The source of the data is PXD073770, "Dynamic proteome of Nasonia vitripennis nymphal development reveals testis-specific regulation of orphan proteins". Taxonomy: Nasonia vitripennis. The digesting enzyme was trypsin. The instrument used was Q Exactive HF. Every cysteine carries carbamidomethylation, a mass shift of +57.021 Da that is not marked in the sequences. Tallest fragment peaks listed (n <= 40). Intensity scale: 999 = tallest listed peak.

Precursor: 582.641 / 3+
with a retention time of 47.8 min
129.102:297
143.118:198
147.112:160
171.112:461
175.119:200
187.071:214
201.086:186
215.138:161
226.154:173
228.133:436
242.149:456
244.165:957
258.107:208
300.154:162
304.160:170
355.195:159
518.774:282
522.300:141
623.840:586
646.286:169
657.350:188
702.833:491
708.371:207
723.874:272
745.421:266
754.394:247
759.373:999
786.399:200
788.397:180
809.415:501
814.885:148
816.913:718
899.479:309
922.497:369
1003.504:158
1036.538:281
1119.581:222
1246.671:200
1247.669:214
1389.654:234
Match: LGEAEPLHLEGQVEPK - 99%
Modified residues: none | Monoisotopic mass: 1744.8996 Da | Share of listed intensity explained: 58% | Order taken from the database: A4-E5, P6-L7, G11-E14
Ion assignments: [(129.102, "y1-H2O"), (143.118, "a2"), (147.112, "y1"), (171.112, "b2"), (187.071, "int(GE)"), (201.086, "int(EA)"), (226.154, "y2-H2O"), (228.133, "int(QV)"), (244.165, "y2"), (258.107, "int(GEA)"), (300.154, "b3"), (355.195, "y3-H2O"), (518.774, "y9²⁺"), (623.840, "y11²⁺"), (657.350, "y6"), (723.874, "y13²⁺"), (786.399, "y7"), (788.397, "y14²⁺"), (816.913, "y15²⁺"), (899.479, "y8"), (1036.538, "y9"), (1246.671, "y11"), (1247.669, "y11 13C")]